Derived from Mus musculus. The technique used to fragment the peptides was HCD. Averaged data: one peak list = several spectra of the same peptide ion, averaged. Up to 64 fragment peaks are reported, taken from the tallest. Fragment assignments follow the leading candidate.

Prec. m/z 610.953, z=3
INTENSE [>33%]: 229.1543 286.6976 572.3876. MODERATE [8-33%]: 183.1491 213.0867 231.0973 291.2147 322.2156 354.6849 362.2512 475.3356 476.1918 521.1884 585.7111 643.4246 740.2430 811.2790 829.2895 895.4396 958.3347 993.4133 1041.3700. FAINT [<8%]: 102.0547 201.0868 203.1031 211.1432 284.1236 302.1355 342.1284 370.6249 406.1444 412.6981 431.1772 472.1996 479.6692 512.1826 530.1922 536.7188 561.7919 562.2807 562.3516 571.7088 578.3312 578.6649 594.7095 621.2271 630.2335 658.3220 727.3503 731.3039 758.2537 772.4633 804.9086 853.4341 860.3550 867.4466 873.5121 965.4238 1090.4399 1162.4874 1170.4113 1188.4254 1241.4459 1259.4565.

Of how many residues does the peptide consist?
Its length is 14 residues.

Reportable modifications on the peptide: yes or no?
Yes - an iTRAQ 4-plex tag on the N-terminus, oxidation on M2, phosphorylation on S3 and an iTRAQ 4-plex tag on K14.

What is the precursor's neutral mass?
1829.837 Da [(m/z − 1.00728) × 3].

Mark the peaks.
{"y_4": 572.39, "y_4++": 286.70, "y_2": 362.25, "b_7": 958.33, "y_5": 643.42, "b_5-H2O": 740.24, "b_6-H2O": 811.28, "y_1": 291.21, "b_8-H2O": 1041.37, "y_3": 475.34, "y_5++": 322.22, "int ET-H2O": 213.09, "b_6": 829.29, "b_3-H3PO4": 476.19, "int ET": 231.10, "int PL-CO": 183.15, "b_10": 1259.46, "int AET-H2O": 284.12, "y_6": 772.46, "imm(E)": 102.05, "b_7-H3PO4": 860.36, "int AET": 302.14, "int PL": 211.14, "int AE": 201.09, "b_5": 758.25, "b_9": 1188.43, "b_10-H2O": 1241.45, "b_9-H2O": 1170.41, "y_7": 873.51, "int ET-CO": 203.10, "int AETE": 431.18, "b_9-H3PO4": 1090.44}

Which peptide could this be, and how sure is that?
(itraq4)-DM(ox)S(ph)PSAETEAPLAK(itraq4)
P(correct): 99%
Not ruled out: nothing close

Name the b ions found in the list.
b5, b6, b7, b9 and b10.

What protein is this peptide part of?
Microtubule-associated protein 4 (Map4, P27546), residues 515 to 528.

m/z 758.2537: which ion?
m/z 758.2537 is identified as b_5, representing the first 5 residues (DMSPS), charge 1+.